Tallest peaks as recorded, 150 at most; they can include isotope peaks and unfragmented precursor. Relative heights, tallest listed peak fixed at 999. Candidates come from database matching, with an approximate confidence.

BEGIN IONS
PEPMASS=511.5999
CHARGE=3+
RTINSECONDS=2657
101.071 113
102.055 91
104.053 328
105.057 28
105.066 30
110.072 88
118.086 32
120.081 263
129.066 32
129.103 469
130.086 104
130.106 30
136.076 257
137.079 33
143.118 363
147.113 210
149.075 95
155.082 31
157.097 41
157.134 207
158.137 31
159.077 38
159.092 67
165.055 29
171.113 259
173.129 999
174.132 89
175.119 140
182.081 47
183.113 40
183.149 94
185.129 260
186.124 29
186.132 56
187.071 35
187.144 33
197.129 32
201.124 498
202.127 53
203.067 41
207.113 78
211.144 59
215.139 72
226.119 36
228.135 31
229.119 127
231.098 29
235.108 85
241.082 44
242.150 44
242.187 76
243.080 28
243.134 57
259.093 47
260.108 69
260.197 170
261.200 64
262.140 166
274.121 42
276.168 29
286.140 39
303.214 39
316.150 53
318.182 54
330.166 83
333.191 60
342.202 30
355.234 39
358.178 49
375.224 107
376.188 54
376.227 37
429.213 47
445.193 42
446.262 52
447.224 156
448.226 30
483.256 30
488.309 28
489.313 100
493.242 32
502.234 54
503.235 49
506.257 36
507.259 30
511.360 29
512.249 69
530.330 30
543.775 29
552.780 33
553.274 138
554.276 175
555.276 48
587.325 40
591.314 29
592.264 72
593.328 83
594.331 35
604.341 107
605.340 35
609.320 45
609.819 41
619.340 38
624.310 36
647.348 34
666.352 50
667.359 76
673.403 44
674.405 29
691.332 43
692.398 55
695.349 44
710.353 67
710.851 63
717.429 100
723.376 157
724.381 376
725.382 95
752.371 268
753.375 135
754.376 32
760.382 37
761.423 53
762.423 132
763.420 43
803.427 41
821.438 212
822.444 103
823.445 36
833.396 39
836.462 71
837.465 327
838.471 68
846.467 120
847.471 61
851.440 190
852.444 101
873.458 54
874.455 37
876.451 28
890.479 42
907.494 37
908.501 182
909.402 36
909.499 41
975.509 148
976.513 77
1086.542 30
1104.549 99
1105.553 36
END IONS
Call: ISDLEEELDSVKR
Assignment confidence: 0.99
Close rivals: none
Explained intensity: 24%
Backbone bonds with an ion: 11 of 12
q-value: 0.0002
Protein: Dystrophin-like (LOC116295253, A0A6P8HTY3)
Location: 1781-1793
Matched peaks: 175.119 [y1] | 303.214 [y2] | 489.313 [y4] | 604.341 [y5] | 717.429 [y6] | 846.467 [y7] | 975.509 [y8] | 1104.549 [y9] | 552.780 [y9++] | 609.320 [y10++] | 710.353 [y12++] | 201.124 [b2] | 316.150 [b3] | 1086.542 [y9-H2O] | 543.775 [y9-H2O++] | 183.113 [b2-H2O] | 173.129 [a2] | 445.193 [internal SDLE] | 102.055 [imm. E] | 174.132 [a2 iso1] | 202.127 [b2 iso1] | 605.340 [y5 iso1] | 609.819 [y10++ iso1] | 710.851 [y12++ iso1] | 847.471 [y7 iso1] | 976.513 [y8 iso1] | 1105.553 [y9 iso1]
Likely co-fragmented peptide: IALGLGTYGR, 2+, precursor 510.80. Ions: 185.129 [b2] | 355.234 [b4] | 553.274 [y5] | 666.352 [y6] | 723.376 [y7] | 836.462 [y8] | 907.494 [y9]

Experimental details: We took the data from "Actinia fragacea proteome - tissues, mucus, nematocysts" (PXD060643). Origin (species): Actinia fragacea. Sample details: extract: SDT buffer protein extract, trypsin digest. Enzyme: trypsin. Acquired on Q Exactive HF with HCD.